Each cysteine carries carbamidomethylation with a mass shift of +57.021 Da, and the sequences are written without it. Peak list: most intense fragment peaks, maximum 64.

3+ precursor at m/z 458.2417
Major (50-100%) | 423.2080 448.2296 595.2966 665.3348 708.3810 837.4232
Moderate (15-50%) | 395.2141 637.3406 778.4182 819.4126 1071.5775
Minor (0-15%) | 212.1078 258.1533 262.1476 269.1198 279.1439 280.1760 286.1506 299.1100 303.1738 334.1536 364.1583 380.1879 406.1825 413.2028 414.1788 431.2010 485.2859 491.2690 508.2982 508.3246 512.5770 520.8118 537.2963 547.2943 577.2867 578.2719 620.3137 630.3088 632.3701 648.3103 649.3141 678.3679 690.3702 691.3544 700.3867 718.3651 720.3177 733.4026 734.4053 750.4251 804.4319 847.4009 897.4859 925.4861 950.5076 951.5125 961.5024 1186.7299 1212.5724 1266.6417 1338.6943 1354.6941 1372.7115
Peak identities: 212.11 = b3++, 258.15 = a2, 262.15 = y2, 286.15 = b2, 334.15 = internal-FW, 395.21 = a3, 406.18 = b3-NH3, 423.21 = b3, 431.20 = y3-NH3, 448.23 = y3, 577.29 = y4-H2O, 578.27 = y4-NH3, 595.30 = y4, 637.34 = a5, 648.31 = b5-NH3, 665.33 = b5, 690.37 = y5-H2O, 691.35 = y5-NH3, 708.38 = y5, 750.43 = a6, 778.42 = b6, 819.41 = y6-H2O, 837.42 = y6, 897.49 = a7, 925.49 = b7, 950.51 = y7, 951.51 = y7 iso1, 1372.71 = parent
Suggested sequence: REHLELFWSR, 99%
Mods: none; Calculated monoisotopic mass: 1371.7048 Da; Mass error: -1.1 ppm; Intensity explained: 83%; Cleavages seen: 7 of 9; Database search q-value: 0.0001; Observed mass: 1371.703 Da

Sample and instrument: Species sampled: Mus musculus. The sample: treatment: proximity-dependent biotinylation of Lima1 interactors; extract: anti-biotin antibody enrichment of biotinylated peptides. Digest: trypsin. MS/MS acquired on timsTOF Pro. Charge deconvolution was applied to those fragments whose charge was readable.